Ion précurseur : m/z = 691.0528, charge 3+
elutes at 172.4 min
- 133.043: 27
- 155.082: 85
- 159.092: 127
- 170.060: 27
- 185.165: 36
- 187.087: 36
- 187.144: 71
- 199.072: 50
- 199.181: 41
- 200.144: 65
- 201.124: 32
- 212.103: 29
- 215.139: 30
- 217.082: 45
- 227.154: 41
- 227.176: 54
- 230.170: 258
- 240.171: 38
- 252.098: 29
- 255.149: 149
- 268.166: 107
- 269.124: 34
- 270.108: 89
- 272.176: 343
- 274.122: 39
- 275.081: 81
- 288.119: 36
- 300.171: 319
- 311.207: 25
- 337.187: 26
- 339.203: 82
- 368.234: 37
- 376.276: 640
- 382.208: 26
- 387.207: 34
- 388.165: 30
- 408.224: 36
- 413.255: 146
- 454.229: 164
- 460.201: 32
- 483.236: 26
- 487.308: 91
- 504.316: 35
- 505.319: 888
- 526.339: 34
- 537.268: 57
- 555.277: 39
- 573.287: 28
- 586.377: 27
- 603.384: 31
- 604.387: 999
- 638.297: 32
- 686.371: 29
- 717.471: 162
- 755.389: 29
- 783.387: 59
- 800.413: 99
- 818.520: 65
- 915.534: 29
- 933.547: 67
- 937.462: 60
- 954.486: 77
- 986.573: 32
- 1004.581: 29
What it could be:
- WLLLC[+57.0215]NPGLADTIVEK[+229.1629] - high
Modified residues: carbamidomethylation on C5 and a TMT 6/10/11-plex tag on K16; Molecular formula: C92[13C]4H156N21[15N]O26S; Theoretical neutral mass: 2070.1386 Da; Explained intensity: 87%; Cleavages seen: 13 of 15; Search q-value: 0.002; Source protein: Glycogen phosphorylase, brain form (PYGB, P11216); Order taken from the database: W1-L2, P7-G8
Matched peaks: 604.39 (y3), 505.32 (y2), 376.28 (y1), 272.18 (a2), 300.17 (b2), 230.17 (cleaved tag), 454.23 (int(PGLAD)), 717.47 (y4), 413.26 (b3), 159.09 (W immonium), 268.17 (int(PGL)), 800.41 (b6), 487.31 (y2-H2O), 270.11 (int(ADT-H2O)), 155.08 (int(PG)), 339.20 (int(PGLA)), 275.08 (int(C[+57.0215]N)), 954.49 (b8), 187.14 (int(TI-CO)), 933.55 (y6), 818.52 (y5), 937.46 (b8-NH3), 783.39 (b6-NH3), 227.18 (int(LL)), 199.07 (int(DT-H2O)), 217.08 (int(DT)), 199.18 (int(LL-CO)), 274.12 (int(LC[+57.0215])), 555.28 (int(PGLADT)), 288.12 (int(ADT)), 269.12 (int(NPG)), 526.34 (b4), 387.21 (int(LLC[+57.0215])), 986.57 (y7-H2O), 388.17 (int(LC[+57.0215]N)), 215.14 (int(TI)), 1004.58 (y7), 686.37 (b5), 212.10 (int(NP)), 915.53 (y6-H2O), 586.38 (y3-H2O), 133.04 (C(cam) immonium), 382.21 (int(NPGL))

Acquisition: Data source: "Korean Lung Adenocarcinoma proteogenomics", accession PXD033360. Sample from Homo sapiens. Conditions of this sample: material: lung tissue; clinical group: never-smoker lung adenocarcinoma without EGFR or ALK alteration; extract: tryptic peptides, high-pH reversed-phase fraction, global proteome; fraction: 9. Protease used: trypsin. Mass spectrometer Q Exactive, fragmentation HCD.